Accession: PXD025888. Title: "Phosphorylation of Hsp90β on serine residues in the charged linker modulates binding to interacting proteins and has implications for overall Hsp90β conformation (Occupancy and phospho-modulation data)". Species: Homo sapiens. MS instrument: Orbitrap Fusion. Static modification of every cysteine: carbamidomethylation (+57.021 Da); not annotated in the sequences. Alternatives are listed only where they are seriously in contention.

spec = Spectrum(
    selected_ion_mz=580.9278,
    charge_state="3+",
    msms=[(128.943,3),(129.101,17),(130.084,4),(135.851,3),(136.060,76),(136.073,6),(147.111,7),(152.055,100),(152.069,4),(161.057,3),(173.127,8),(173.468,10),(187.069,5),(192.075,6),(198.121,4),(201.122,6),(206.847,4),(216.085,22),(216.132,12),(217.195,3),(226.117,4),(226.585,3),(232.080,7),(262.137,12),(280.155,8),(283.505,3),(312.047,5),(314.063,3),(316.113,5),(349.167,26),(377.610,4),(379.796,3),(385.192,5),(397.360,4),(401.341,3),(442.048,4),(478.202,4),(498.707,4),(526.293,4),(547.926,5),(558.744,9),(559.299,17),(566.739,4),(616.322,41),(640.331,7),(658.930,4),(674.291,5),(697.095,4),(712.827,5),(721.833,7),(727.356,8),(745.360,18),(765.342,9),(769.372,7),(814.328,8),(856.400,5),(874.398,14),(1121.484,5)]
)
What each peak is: [(147.111, "y1 +K"), (262.137, "y2 +D"), (349.167, "y3 +S"), (559.299, "y5 +PL"), (280.155, "y5++"), (616.322, "y6 +G"), (745.360, "y7 +E"), (874.398, "y8 +E"), (814.328, "y15++"), (201.122, "b2 +LS"), (498.707, "b9++"), (129.101, "y1-H2O"), (130.084, "y1-NH3"), (727.356, "y7-H2O"), (856.400, "y8-H2O"), (721.833, "y14-H3PO4++"), (765.342, "y15-H3PO4++"), (478.202, "b4-H2O"), (526.293, "b5-H3PO4"), (640.331, "b7-H3PO4"), (769.372, "b8-H3PO4"), (385.192, "b8-H3PO4++"), (173.127, "a2"), (316.113, "int GEE")]
ID: LSKS[Phospho]QGGEEEGPLSDK (probable, 95%)
Modified residues: phosphorylation on S4
Molecular formula: C68H114N19O32P
Calculated mass: 1739.7615 Da
Precursor error: +0.0 ppm
Explained intensity: 42%
Source protein: Repressor of RNA polymerase III transcription MAF1 homolog (MAF1, Q9H063)
Protein positions: 72-87
Taxon: Homo sapiens
Observed mass: 1739.762 Da
Residues the ladder does not order: K3-E8, P12-L13